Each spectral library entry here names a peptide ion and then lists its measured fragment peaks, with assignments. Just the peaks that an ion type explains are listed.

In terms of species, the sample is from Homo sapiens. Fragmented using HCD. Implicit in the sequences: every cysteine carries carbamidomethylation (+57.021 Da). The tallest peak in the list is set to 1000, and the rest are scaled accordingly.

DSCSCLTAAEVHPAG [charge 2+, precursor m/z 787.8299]
1212.562  384 = y_12
1125.536  361 = y_11
965.507  497 = y_10
877.314  74 = b_8-H2O
852.421  1000 = y_9
751.372  616 = y_8
680.336  506 = y_7
610.170  63 = b_5
609.299  595 = y_6
592.151  85 = b_5-H2O
480.262  242 = y_5
450.133  95 = b_4
437.217  136 = internal-AEVH
381.190  364 = y_4
366.180  87 = internal-EVH
363.181  207 = y_4-H2O
363.098  284 = b_3
345.087  484 = b_3-H2O
248.072  165 = internal-SC
244.131  322 = y_3
203.067  78 = b_2
133.043  397 = C(cam) immonium
110.072  77 = H immonium
Confidence in the match: 0.99

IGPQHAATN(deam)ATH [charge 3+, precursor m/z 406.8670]
686.311  414 = y_7
615.284  257 = y_6
553.252  785 = y_11++
544.253  285 = y_11-H2O++
524.752  305 = y_10++
412.190  216 = y_8++
171.114  184 = b_2
156.076  1000 = y_1
110.071  613 = H immonium
101.071  157 = Q immonium
Confidence in the match: 0.99

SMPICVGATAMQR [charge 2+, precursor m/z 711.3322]
1203.595  345 = y_11
1106.537  77 = y_10
993.460  1000 = y_9
833.425  446 = y_8
734.362  894 = y_7
677.337  69 = y_6
606.301  67 = y_5
602.298  197 = y_11++
371.175  398 = internal-PIC
316.129  47 = b_3
219.079  66 = b_2
191.085  166 = a_2
175.118  113 = y_1
Confidence in the match: 0.90

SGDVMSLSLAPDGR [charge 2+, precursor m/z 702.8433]
1046.525  703 = y_10
915.485  997 = y_9
828.454  388 = y_8
715.370  1000 = y_7
672.297  75 = b_7-H2O
628.340  362 = y_6
577.223  68 = b_6
515.255  559 = y_5
490.196  102 = b_5
444.219  528 = y_4
427.189  70 = y_4-NH3
359.155  252 = b_4
331.160  281 = a_4
260.086  676 = b_3
232.139  435 = y_2
201.123  66 = internal-SL
175.118  68 = y_1
145.060  61 = b_2
Confidence in the match: 0.99

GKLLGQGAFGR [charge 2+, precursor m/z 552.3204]
918.516  546 = y_9
805.431  820 = y_8
692.347  1000 = y_7
635.326  144 = y_6
523.813  69 = y_10++
507.268  244 = y_5
412.291  175 = b_4
384.299  91 = a_4
299.208  266 = b_3
282.180  57 = b_3-NH3
281.197  344 = b_3-H2O
227.175  39 = internal-LL
199.181  86 = internal-LL-CO
186.124  476 = b_2
175.119  226 = y_1
169.097  78 = b_2-NH3
120.081  108 = F immonium
101.072  39 = Q immonium
Confidence in the match: 0.99